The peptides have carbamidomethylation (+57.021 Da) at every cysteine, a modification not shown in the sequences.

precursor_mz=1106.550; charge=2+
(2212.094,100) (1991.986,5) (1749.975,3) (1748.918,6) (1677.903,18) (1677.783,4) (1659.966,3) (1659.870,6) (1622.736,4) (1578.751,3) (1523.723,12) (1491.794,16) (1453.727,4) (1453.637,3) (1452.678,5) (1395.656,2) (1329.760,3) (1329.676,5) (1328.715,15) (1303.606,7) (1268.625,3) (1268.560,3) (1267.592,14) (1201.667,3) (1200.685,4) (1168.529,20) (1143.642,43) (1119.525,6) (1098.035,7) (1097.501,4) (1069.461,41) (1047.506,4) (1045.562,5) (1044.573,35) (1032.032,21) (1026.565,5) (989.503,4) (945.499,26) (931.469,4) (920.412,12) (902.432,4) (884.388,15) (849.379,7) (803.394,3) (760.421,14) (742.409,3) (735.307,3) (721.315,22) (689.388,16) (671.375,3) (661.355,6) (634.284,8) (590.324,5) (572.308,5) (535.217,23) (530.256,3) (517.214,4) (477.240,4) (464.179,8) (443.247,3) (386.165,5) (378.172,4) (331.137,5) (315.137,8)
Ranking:
- IVTEFVAGQVVGQYSVADQAM (confidence 99%)
Intensity explained: 77%; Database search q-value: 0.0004; Neutral mass: 2211.085 Da; Order not fixed by the main ion series: I1-E4, D18-Q19, A20-M21
Marked peaks:
(2212.094,100)[parent] (1991.986,5)[b19] (1749.975,3)[unassigned] (1748.918,6)[b17] (1677.903,18)[b16] (1677.783,4)[unassigned] (1659.966,3)[unassigned] (1659.870,6)[b16-H2O] (1622.736,4)[unassigned] (1578.751,3)[unassigned] (1523.723,12)[y15] (1491.794,16)[b14] (1453.727,4)[unassigned] (1453.637,3)[unassigned] (1452.678,5)[y14] (1395.656,2)[y13] (1329.760,3)[unassigned] (1329.676,5)[unassigned] (1328.715,15)[b13] (1303.606,7)[unassigned] (1268.625,3)[unassigned] (1268.560,3)[unassigned] (1267.592,14)[y12] (1201.667,3)[unassigned] (1200.685,4)[b12] (1168.529,20)[y11] (1143.642,43)[b11] (1119.525,6)[unassigned] (1098.035,7)[parent-NH3 2+] (1097.501,4)[unassigned] (1069.461,41)[y10] (1047.506,4)[unassigned] (1045.562,5)[unassigned] (1044.573,35)[b10] (1032.032,21)[unassigned] (1026.565,5)[b10-H2O] (989.503,4)[unassigned] (945.499,26)[b9] (931.469,4)[unassigned] (920.412,12)[unassigned] (902.432,4)[unassigned] (884.388,15)[y8] (849.379,7)[unassigned] (803.394,3)[unassigned] (760.421,14)[b7] (742.409,3)[b7-H2O] (735.307,3)[unassigned] (721.315,22)[y7] (689.388,16)[b6] (671.375,3)[b6-H2O] (661.355,6)[unassigned] (634.284,8)[y6] (590.324,5)[b5] (572.308,5)[b5-H2O] (535.217,23)[y5] (530.256,3)[unassigned] (517.214,4)[y5-H2O] (477.240,4)[unassigned] (464.179,8)[y4] (443.247,3)[b4] (386.165,5)[internal-ADQA] (378.172,4)[unassigned] (331.137,5)[unassigned] (315.137,8)[unassigned]

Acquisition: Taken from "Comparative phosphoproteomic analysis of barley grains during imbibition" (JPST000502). Embryos from imbibed half-grains were extracted in 8 M urea, digested with Lys-C and trypsin, and SDB-XC desalted. Phosphopeptides were enriched by HAMMOC titania tips and analysed by LC-MS/MS on a TripleTOF 5600. Recorded for this sample: organism: Hordeum vulgare; strain: Golden Promise; material: embryo; extract: phosphopeptide enrichment (HAMMOC, titania). Digest: trypsin. Source instrument: TripleTOF 5600.